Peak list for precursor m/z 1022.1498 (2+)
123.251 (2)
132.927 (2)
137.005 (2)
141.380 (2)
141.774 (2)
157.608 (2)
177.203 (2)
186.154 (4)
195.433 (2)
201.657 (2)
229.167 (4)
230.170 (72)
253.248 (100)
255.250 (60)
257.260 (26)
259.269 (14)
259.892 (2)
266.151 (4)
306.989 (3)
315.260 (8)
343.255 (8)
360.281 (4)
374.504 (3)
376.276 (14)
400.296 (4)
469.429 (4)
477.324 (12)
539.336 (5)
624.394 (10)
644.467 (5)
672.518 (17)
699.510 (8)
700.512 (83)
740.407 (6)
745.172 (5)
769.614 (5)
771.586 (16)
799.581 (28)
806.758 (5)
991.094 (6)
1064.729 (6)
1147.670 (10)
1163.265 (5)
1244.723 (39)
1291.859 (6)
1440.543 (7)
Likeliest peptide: [TMT6plex]-LK[TMT6plex]VPPALNQFTK[TMT6plex]
Confidence: very high, 99%
Modified residues: a TMT 6/10/11-plex tag on the N-terminus, a TMT 6/10/11-plex tag on K2 and a TMT 6/10/11-plex tag on K12
Matched intensity: 53%
Cleavages seen: 9 of 11
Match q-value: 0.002
Peak labels: 230.170 = whole tag, 266.151 = internal PPA, 315.260 = a1, 343.255 = b1, 376.276 = y1, 477.324 = y2, 624.394 = y3, 672.518 = a2, 700.512 = b2, 771.586 = a3, 799.581 = b3, 1064.729 = b6, 1147.670 = y8, 1244.723 = y9, 1291.859 = b8

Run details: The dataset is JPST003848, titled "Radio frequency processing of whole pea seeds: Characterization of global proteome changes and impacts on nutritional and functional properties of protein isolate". The sample comes from Lathyrus oleraceus subsp. oleraceus. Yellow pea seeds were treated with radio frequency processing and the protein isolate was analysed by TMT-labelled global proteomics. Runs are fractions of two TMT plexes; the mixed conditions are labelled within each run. Conditions of this sample: material: seed protein isolate. Digestion: trypsin. Instrument | Q Exactive.